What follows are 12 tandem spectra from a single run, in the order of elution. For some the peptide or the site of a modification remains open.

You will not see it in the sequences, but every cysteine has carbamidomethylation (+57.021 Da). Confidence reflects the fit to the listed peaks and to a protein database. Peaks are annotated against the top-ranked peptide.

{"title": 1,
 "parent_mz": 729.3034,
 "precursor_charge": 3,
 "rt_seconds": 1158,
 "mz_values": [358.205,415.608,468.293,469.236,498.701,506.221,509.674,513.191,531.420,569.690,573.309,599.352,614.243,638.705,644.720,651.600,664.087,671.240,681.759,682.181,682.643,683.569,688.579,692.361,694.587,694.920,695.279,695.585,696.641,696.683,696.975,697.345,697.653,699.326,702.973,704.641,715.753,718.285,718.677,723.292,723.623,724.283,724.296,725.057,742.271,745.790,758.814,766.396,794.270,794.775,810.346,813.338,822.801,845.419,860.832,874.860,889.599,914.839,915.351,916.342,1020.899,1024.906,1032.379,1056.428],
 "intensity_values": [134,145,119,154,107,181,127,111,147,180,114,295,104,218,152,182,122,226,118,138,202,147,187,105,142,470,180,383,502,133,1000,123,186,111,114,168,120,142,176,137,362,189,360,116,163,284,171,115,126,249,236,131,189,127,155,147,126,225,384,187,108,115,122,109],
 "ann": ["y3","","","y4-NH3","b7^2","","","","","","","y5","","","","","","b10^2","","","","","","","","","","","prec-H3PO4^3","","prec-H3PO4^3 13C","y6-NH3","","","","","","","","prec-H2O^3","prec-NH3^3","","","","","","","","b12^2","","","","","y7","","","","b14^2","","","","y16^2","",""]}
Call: HKRSY[Phospho]EDDDDMDLQPNK
Probability: 90%
Other possibilities: none found
Error: +4.6 ppm; Explained intensity: 30%; Backbone bonds with an ion: 5 of 16; Precursor neutral mass: 2184.888 Da; Order taken from the database: K2-D7, M11-D12, L13-Q14, P15-K17

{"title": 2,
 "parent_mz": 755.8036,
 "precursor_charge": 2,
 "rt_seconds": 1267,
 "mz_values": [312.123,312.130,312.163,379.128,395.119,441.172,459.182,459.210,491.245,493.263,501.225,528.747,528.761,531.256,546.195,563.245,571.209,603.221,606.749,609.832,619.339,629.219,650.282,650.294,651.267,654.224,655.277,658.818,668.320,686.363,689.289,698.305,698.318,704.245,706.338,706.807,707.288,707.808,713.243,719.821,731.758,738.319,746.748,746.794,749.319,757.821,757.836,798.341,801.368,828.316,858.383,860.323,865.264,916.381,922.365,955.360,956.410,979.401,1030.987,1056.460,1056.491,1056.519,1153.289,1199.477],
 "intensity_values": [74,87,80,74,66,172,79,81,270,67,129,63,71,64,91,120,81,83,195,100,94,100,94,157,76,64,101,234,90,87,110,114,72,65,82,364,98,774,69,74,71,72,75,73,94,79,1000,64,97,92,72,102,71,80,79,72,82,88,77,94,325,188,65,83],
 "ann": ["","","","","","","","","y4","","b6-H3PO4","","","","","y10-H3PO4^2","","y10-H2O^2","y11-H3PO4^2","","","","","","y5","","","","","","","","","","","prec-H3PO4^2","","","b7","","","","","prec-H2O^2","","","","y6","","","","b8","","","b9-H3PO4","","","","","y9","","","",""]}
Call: SLSS[Phospho]GSNFCSEQK
Probability: 45%
Other possibilities: SLSSGS[Phospho]NFCSEQK (35%); SLS[Phospho]SGSNFCSEQK (20%)
The peaks do not settle the modification site.
Precursor neutral mass: 1509.593 Da

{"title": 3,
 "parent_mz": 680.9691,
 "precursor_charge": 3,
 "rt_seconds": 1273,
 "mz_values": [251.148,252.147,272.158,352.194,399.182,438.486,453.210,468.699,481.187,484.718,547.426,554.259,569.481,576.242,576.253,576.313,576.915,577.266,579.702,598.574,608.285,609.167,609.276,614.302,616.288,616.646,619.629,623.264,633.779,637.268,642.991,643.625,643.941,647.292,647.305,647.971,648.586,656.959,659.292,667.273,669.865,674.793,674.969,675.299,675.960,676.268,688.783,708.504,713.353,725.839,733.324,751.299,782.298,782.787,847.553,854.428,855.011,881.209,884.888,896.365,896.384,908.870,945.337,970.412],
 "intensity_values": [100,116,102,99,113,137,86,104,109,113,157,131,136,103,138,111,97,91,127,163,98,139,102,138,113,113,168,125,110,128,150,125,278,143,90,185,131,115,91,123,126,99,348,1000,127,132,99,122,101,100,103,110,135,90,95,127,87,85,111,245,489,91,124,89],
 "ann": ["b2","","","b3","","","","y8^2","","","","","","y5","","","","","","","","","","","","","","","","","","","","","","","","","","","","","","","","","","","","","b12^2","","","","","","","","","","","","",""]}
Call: IHTGEKPY[Phospho]VCTVPGCDK
Probability: 90%
Other possibilities: none found
Error: +0.4 ppm; Explained intensity: 6%; Backbone bonds with an ion: 4 of 16; Precursor neutral mass: 2039.885 Da; Order taken from the database: I1-H2, G4-V9, C10-V12, P13-K17

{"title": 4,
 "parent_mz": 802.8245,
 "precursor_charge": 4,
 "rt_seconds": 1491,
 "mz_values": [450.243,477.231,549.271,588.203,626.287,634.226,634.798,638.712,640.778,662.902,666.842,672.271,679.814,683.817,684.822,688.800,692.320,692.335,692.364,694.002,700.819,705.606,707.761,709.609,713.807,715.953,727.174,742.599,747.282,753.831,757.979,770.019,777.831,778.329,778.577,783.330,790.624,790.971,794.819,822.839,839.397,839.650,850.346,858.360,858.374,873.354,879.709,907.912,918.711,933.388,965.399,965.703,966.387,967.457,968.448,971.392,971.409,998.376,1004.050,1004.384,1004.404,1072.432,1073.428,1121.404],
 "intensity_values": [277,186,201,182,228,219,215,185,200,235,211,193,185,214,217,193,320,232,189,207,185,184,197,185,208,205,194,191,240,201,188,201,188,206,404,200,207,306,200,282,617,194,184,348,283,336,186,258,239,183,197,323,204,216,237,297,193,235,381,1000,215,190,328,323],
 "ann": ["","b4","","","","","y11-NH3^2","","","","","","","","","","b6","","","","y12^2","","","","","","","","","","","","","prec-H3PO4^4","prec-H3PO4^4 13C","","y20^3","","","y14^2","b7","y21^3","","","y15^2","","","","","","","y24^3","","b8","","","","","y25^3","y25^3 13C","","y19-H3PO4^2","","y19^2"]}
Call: VVDYSQFQES[Phospho]DDADEDY[Phospho]GRDSGPPTKK
Probability: 75%
Other possibilities: VVDY[Phospho]SQFQESDDADEDY[Phospho]GRDSGPPTKK (5%); another sequence or form (20%)
The peaks do not settle the modification site.
Precursor neutral mass: 3207.269 Da

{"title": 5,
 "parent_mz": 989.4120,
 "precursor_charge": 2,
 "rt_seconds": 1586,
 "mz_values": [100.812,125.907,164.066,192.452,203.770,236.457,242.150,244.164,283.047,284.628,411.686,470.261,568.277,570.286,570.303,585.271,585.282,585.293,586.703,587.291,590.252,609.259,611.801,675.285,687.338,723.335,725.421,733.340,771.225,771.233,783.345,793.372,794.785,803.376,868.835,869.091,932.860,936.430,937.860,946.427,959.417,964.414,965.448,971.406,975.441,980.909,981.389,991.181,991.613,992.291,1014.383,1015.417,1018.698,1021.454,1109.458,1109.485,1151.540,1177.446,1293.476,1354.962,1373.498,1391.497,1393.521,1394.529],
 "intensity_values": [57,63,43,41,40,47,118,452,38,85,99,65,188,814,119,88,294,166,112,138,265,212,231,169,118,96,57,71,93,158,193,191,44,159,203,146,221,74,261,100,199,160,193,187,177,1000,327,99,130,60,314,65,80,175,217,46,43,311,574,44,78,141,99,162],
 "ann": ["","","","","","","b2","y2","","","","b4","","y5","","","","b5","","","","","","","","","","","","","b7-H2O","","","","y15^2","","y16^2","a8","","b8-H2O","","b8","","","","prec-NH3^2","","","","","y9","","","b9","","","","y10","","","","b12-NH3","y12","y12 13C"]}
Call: LQDLDTDYGSGY[Phospho]PNDPK
Probability: 75%
Other possibilities: LQDLDTDYGS[Phospho]GYPNDPK (15%); LQDLDTDY[Phospho]GSGYPNDPK (5%)
The peaks do not settle the modification site.
Precursor neutral mass: 1976.809 Da

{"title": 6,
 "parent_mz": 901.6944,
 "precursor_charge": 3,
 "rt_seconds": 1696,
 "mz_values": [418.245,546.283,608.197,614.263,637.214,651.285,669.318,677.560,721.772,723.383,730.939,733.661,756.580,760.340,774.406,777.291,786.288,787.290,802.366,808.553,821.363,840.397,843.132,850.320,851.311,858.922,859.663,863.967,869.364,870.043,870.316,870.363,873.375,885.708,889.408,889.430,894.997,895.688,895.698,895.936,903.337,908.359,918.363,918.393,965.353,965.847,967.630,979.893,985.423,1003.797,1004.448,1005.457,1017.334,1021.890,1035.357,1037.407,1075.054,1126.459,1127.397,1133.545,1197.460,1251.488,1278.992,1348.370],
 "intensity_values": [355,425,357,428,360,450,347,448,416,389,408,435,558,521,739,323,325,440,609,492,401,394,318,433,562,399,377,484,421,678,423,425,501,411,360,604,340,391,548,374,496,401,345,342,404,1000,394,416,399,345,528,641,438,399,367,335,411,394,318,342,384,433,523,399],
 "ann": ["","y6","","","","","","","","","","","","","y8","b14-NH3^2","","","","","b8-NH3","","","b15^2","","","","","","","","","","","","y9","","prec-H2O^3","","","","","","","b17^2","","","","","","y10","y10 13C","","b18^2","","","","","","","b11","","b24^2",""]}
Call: S[Phospho]LGKDGSLEDDEDEEDDLDEGVGGK
Probability: 50%
Other possibilities: SLGKDGS[Phospho]LEDDEDEEDDLDEGVGGK (35%)
The peaks do not settle the modification site.
Precursor neutral mass: 2702.061 Da

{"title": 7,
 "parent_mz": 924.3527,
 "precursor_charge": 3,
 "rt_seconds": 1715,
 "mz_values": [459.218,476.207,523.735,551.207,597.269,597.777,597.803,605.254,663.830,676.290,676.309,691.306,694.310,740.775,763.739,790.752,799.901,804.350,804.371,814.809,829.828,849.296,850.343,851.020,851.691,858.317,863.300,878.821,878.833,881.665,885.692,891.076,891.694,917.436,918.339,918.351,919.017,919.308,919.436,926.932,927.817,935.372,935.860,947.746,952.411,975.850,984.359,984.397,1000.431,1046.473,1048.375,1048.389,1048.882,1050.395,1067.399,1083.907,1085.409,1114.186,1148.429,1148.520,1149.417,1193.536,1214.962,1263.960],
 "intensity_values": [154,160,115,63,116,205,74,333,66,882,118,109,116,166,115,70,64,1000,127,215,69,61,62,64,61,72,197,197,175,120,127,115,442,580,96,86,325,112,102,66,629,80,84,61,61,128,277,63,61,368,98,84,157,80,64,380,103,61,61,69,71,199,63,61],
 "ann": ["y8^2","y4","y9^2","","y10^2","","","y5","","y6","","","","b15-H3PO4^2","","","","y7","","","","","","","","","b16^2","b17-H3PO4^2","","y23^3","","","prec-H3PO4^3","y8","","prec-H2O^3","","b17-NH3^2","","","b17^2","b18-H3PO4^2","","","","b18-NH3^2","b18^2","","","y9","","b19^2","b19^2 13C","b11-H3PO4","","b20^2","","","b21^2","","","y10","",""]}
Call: GAAS[Phospho]QARGS[Phospho]DSEDGEFEIQAEDDAR
Probability: 45%
Other possibilities: GAAS[Phospho]QARGSDS[Phospho]EDGEFEIQAEDDAR (25%); GAASQARGS[Phospho]DS[Phospho]EDGEFEIQAEDDAR (20%)
The peaks do not settle the modification site.
Precursor neutral mass: 2770.036 Da

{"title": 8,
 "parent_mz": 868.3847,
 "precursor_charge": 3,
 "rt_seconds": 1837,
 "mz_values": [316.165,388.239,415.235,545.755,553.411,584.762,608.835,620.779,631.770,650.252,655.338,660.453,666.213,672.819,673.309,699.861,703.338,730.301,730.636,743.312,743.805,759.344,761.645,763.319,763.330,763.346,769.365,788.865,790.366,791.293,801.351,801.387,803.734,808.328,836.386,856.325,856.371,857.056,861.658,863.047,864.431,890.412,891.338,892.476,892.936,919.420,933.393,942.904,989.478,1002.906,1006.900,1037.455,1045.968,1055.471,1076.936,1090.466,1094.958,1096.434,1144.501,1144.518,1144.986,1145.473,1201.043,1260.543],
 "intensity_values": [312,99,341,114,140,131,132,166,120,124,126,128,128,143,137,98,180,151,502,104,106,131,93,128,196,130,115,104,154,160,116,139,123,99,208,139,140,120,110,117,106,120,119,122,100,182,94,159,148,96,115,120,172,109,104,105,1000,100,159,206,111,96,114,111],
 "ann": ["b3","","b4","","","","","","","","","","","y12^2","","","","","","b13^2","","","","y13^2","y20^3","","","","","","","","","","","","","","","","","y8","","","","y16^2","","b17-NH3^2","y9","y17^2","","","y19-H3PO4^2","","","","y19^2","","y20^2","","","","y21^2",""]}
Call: AMIVPSS[Phospho]PSKT[Phospho]PEEVSTPAEEEK
Probability: 65%
Other possibilities: AMIVPSS[Phospho]PS[Phospho]KTPEEVSTPAEEEK (15%); another sequence or form (20%)
The peaks do not settle the modification site.
Precursor neutral mass: 2602.132 Da

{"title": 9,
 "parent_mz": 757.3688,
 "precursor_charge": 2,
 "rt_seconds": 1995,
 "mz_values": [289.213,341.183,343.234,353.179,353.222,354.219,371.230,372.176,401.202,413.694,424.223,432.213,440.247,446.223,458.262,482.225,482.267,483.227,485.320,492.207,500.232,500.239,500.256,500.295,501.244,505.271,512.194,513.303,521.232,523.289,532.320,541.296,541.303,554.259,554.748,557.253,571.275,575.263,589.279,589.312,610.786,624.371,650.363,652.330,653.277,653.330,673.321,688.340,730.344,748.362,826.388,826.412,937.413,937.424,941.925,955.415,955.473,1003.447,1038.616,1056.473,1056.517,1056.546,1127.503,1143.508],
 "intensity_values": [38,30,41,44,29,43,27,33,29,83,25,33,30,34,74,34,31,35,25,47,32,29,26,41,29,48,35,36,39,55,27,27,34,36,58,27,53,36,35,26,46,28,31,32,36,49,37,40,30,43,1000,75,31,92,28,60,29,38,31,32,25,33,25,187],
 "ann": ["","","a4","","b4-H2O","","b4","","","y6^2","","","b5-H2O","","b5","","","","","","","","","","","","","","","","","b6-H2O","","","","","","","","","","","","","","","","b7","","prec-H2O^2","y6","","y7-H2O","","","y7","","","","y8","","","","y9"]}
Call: AVSISTEPPTY[Phospho]LR
Probability: 90%
Other possibilities: none found
Error: +0.3 ppm; Explained intensity: 48%; Backbone bonds with an ion: 4 of 12; Precursor neutral mass: 1512.723 Da; Order taken from the database: A1-I4, P8-R13

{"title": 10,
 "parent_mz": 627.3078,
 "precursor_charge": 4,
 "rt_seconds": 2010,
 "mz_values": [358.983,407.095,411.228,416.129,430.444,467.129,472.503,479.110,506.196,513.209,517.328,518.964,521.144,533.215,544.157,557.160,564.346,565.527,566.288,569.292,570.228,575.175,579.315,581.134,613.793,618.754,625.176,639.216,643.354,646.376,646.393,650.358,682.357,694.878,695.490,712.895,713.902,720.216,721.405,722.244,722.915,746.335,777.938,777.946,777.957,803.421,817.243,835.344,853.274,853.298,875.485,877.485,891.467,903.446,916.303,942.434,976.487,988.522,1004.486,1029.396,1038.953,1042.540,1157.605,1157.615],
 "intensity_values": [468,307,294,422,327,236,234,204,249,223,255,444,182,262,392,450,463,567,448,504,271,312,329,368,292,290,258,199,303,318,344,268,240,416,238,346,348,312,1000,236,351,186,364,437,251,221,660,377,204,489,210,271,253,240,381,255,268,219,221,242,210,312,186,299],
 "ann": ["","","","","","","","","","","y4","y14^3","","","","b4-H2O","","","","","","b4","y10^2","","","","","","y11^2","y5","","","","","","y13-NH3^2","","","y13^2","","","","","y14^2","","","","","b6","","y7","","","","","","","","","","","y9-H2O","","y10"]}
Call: ETTY[Phospho]YDVLGVKPNATQEELKK
Probability: 85%
Other possibilities: another sequence or form (15%)
Error: -0.8 ppm; Explained intensity: 25%; Backbone bonds with an ion: 9 of 20; Precursor neutral mass: 2505.202 Da; Order taken from the database: E1-Y4, Y5-D6, G9-V10, P12-A14, T15-Q16, E18-K21

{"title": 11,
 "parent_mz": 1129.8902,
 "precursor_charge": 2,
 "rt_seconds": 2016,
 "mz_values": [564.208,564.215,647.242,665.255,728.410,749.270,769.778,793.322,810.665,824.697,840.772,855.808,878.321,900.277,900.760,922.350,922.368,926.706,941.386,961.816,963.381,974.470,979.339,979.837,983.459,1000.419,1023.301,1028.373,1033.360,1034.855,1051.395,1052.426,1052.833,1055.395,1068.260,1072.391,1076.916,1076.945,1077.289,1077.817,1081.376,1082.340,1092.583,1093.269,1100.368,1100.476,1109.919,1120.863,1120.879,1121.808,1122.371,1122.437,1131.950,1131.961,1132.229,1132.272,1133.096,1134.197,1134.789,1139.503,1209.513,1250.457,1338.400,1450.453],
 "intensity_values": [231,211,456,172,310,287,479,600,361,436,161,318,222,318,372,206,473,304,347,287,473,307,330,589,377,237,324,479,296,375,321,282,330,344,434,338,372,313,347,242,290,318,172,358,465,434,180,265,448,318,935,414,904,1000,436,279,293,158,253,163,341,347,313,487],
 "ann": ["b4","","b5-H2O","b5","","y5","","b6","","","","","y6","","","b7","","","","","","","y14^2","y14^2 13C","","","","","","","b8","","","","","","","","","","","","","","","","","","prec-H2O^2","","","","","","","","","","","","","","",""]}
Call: WDFDTQEEYS[Phospho]EY[Phospho]MNNK
Probability: 70%
Other possibilities: WDFDTQEEY[Phospho]SEY[Phospho]MNNK (15%)
The peaks do not settle the modification site.
Precursor neutral mass: 2257.766 Da

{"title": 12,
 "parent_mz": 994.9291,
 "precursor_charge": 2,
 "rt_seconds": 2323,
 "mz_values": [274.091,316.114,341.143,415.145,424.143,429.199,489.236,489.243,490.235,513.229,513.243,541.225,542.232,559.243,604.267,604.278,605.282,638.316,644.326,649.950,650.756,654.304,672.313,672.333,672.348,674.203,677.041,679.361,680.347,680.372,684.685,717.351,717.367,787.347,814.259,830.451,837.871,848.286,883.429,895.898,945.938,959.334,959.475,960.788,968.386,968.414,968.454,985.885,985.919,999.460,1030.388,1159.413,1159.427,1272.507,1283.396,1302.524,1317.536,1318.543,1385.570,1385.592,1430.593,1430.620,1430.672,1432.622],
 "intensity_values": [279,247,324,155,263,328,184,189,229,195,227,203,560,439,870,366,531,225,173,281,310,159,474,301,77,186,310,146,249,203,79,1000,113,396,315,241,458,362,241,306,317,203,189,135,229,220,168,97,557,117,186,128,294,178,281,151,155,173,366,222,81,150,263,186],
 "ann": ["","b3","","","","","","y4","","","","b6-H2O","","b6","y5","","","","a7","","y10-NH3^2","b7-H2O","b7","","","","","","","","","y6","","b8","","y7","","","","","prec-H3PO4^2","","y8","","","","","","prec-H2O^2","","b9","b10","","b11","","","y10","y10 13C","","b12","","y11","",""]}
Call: AEDGSVIDY[Phospho]ELIDQDAR
Probability: 99%
Other possibilities: none found
Error: +1.2 ppm; Explained intensity: 40%; Backbone bonds with an ion: 9 of 16; Precursor neutral mass: 1987.844 Da; Order taken from the database: A1-D3, G4-V6, Q14-R17

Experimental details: Sample species: Homo sapiens. Conditions of this sample: strain: HEK293T; material: cell lysate; extract: TiO2 phosphopeptide enrichment. The digesting enzyme was trypsin.